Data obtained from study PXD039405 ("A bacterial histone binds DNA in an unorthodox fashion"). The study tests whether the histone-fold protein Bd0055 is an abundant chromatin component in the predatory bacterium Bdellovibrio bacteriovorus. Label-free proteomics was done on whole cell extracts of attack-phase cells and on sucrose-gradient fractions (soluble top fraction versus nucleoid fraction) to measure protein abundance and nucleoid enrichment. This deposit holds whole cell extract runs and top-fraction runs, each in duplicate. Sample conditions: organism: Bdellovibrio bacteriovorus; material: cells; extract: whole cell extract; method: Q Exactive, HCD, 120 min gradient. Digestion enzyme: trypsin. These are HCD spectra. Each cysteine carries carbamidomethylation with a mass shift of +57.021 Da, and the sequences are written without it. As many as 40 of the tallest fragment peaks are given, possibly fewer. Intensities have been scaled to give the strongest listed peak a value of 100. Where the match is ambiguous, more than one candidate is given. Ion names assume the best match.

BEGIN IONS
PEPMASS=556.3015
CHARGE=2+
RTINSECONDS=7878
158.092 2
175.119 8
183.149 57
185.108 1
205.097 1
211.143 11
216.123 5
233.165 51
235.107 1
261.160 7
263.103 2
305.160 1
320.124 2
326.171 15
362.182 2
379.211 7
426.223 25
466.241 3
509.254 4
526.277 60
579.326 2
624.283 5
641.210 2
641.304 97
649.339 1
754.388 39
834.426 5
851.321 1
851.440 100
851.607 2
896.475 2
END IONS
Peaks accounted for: 175.119: y1 | 379.211: y3 | 526.277: y4 | 641.304: y5 | 754.388: y6 | 851.440: y7 | 426.223: y7^2+ | 261.160: b2 | 158.092: y1-17 | 305.160: y2-17 | 362.182: y3-17 | 509.254: y4-17 | 624.283: y5-17 | 233.165: a2 | 183.149: internal LP-28 | 205.097: internal FG | 211.143: internal LP | 235.107: internal DF-28 | 263.103: internal DF | 320.124: internal DFG | 326.171: internal PID
Proposed peptides:
1) FLPIDFGFR: near certain, 99%
Modifications: none
Elemental formula: C56H78N12O12
Monoisotopic mass: 1110.5862 Da
Precursor error: +2.0 ppm
Explained intensity: 95%
Bonds covered: 6 of 8
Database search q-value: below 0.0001
Protein: Uncharacterized protein (B9G79_11535, A0A1Z3N9L0)
Neutral mass: 1110.588 Da